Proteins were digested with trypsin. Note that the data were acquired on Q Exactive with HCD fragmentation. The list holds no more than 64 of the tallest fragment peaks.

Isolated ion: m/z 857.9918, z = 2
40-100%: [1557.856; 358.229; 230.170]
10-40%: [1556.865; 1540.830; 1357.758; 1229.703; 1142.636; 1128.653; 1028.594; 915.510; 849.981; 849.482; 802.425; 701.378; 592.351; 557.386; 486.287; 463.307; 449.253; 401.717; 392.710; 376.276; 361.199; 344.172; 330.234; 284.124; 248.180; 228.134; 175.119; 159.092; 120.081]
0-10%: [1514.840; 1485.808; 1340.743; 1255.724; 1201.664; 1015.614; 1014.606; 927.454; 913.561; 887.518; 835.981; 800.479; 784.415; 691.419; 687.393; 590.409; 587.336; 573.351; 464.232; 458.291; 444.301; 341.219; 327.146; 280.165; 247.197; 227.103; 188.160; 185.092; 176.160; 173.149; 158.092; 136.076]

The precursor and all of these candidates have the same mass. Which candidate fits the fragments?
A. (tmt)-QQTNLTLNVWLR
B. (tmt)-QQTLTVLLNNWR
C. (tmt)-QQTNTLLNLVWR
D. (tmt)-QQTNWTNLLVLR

The answer is C. b and y ion matches: 15 for A, 8 for B, 19 for C and 9 for D.

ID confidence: 99%
Ion assignments:
175.12: y1
361.20: y2
573.35: y4
687.39: y5
800.48: y6
913.56: y7
1014.61: y8
1128.65: y9
1229.70: y10
1357.76: y11
358.23: b1
486.29: b2
587.34: b3
701.38: b4
802.43: b5
915.51: b6
1028.59: b7
1142.64: b8
1255.72: b9
158.09: y1-NH3
344.17: y2-NH3
1340.74: y11-NH3
784.42: b5-H2O
330.23: a1
458.29: a2
887.52: a6
849.48: precursor-NH3²⁺
228.13: LN internal
341.22: LLN internal
159.09: W immonium
230.17: tag ion
849.98: precursor-NH3²⁺ M+1
1015.61: y8 M+1